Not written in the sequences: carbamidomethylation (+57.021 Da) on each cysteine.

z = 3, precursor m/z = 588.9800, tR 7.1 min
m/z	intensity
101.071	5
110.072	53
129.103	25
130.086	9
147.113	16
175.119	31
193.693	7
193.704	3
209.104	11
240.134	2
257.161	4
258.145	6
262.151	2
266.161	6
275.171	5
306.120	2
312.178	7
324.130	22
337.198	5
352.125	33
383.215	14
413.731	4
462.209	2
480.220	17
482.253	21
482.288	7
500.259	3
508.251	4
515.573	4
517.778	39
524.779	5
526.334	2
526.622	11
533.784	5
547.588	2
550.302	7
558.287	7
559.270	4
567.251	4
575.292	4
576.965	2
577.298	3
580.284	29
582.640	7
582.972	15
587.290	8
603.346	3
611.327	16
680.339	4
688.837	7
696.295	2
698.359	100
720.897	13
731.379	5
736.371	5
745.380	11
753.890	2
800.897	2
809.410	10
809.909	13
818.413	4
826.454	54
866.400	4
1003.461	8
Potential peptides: {"GVFRRDAHKSEVAHR": 0.90}
Modifications: none; Chemical formula: C75H121N29O21; Precursor mass error: -6.2 ppm; Organism: Homo sapiens; Order not shown by the fragments: G1-R5, A7-H8
Fragment assignments: {"y1": 175.119, "y2": 312.178, "y3": 383.215, "y4": 482.288, "y5": 611.327, "y6": 698.359, "y7": 826.454, "y7(2+)": 413.731, "y9(2+)": 517.778, "y10(2+)": 575.292, "a2": 129.103, "internal AH": 209.104, "internal HK": 266.161, "internal DAH": 324.130, "internal AHK": 337.198, "H immonium": 110.072}

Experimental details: The sample was prepared from Homo sapiens. Sample conditions: material: blood plasma; clinical group: obesity; extract: undepleted plasma digest. Digestion enzyme: trypsin. The fragments were produced by HCD.